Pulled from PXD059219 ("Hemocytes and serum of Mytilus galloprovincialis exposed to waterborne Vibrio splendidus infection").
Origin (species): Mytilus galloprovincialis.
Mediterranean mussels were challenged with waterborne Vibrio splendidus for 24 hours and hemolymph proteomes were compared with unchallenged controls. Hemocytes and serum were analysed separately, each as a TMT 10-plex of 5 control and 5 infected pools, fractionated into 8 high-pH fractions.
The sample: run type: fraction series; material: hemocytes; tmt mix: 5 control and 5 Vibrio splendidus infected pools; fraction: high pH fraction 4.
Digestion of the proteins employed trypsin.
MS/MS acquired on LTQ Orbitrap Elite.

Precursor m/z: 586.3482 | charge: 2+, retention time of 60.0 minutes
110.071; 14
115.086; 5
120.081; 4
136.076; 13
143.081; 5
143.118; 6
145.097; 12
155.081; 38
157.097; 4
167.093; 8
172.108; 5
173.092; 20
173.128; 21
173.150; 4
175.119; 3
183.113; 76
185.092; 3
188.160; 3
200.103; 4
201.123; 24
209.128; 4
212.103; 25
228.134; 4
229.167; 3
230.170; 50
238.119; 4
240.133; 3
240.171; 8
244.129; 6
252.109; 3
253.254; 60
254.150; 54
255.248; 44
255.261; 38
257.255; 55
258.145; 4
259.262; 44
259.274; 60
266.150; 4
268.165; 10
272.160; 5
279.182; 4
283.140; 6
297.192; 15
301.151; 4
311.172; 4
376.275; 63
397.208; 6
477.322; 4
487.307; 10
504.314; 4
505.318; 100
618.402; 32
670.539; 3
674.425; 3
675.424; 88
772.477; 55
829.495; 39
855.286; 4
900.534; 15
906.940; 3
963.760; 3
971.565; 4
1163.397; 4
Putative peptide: VTAAGPGIEK[TMT6plex]
Match confidence: 99%
Chemical formula: C49[13C]4H91N12[15N]O16 | Stretches of unproven order: V1-T2
Fragment assignments: 505.318 = y2, 675.424 = y4, 183.113 = b2-18, 376.275 = y1, 772.477 = y5, 254.150 = b3-18, 230.170 = tag ion, 829.495 = y6, 155.081 = int GP, 618.402 = y3, 212.103 = int GPG, 201.123 = b2, 173.128 = a2, 173.092 = int TA, 900.534 = y7, 145.097 = int TA-28, 487.307 = y2-18, 268.165 = int PGI, 244.129 = int TAA, 397.208 = int PGIE, 283.140 = int AGPG, 143.081 = int AA, 272.160 = b3, 115.086 = int AA-28, 200.103 = int AAG, 301.151 = int TAAG, 971.565 = y8